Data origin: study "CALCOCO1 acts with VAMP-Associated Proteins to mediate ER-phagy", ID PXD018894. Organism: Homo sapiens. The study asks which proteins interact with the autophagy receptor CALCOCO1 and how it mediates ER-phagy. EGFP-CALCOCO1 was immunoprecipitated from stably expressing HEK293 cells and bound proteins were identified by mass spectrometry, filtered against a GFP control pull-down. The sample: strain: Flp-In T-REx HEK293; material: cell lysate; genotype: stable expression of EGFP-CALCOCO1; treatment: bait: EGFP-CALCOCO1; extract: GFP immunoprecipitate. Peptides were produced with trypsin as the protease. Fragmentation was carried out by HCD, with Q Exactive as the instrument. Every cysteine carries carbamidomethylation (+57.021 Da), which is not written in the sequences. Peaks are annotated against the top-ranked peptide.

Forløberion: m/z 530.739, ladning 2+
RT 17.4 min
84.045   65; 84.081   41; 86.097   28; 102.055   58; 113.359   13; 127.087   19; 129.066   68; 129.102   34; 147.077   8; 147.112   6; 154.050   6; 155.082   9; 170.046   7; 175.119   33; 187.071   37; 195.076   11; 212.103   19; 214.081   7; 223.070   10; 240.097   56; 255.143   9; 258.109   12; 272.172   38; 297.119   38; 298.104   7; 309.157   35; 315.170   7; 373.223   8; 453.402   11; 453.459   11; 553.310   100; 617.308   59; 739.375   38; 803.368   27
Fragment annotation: 84.045: immonium E-18, 102.055: a1, 175.119: y1, 187.071: internal GE, 240.097: b2-18, 255.143: y2-17, 258.109: b2, 272.172: y2, 297.119: b3-18, 298.104: b3-17, 309.157: y5^2, 373.223: y3, 553.310: y5-64, 617.308: y5, 739.375: y7-64, 803.368: y7
Top hit: EQGEPM[Oxidation]TPR
Certainty: 0.99
Modified residues: oxidation on M6; Molecular formula: C42H69N13O17S; Monoisotopic mass: 1059.4655 Da; Intensity explained: 66%; Species: Homo sapiens